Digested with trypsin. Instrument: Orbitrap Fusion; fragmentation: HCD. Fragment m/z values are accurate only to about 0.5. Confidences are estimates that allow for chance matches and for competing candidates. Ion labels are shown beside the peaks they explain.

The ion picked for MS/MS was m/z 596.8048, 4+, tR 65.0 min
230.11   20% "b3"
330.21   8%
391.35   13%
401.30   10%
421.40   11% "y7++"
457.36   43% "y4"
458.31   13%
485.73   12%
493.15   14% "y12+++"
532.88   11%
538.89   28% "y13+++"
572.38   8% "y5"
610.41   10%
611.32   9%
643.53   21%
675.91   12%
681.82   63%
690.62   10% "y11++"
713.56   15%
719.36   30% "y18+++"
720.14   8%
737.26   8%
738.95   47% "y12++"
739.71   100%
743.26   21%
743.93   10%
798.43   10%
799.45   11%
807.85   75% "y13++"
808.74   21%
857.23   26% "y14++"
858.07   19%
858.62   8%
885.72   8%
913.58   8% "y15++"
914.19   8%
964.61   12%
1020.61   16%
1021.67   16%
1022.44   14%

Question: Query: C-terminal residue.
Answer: Arginine (R)

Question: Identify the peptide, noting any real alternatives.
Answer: SAALDTLVHPFFDELRDPNAR
Match confidence: 99%
Also possible: -

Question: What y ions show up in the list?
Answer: y4, y5, y7, y11, y12, y13, y14, y15 and y18.

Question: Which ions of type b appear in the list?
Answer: b3.

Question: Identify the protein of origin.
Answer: Shaggy-related protein kinase alpha (ASK1, P43288), residues 342 to 362; the same sequence is also encoded elsewhere (other genes: 1).